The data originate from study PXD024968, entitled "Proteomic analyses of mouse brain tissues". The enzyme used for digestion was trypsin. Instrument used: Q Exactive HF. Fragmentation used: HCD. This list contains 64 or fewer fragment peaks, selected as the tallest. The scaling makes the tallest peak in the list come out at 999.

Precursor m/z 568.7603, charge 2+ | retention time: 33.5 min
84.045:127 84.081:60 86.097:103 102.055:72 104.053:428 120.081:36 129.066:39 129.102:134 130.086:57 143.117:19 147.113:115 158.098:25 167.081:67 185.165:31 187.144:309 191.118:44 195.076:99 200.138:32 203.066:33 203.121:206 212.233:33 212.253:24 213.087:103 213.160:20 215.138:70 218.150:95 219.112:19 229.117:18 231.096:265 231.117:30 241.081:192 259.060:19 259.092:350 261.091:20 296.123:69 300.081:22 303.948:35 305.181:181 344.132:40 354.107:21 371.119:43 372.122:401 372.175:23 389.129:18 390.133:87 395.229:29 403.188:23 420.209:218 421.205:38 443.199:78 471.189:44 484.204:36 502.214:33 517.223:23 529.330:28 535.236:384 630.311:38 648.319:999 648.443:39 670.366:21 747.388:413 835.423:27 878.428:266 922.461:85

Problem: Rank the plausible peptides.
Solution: EEMVLDDSAK
Estimated probability: 0.99

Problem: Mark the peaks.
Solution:
84.05	E-H2O immonium
84.08	K-NH3 immonium
86.10	L/I immonium
102.06	a(1)
104.05	M immonium
129.10	y(1)-H2O
130.09	y(1)-NH3
147.11	y(1)
185.17	int VL-CO
200.14	y(2)-H2O
203.07	int DS
203.12	int MV-CO
213.16	int VL
218.15	y(2)
229.12	int LD
231.10	a(2)
231.12	int MV
241.08	b(2)-H2O
259.09	b(2)
261.09	int EM
305.18	y(3)
372.12	b(3)-H2O
389.13	int DDSA
390.13	b(3)
420.21	y(4)
471.19	b(4)-H2O
517.22	y(5)-H2O
535.24	y(5)
630.31	y(6)-H2O
648.32	y(6)
747.39	y(7)
878.43	y(8)

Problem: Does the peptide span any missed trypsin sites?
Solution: Count: 0.

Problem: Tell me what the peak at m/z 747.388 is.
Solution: The peak at m/z 747.388 is assigned to y(7), which represents the last 7 residues (VLDDSAK), charge 1+.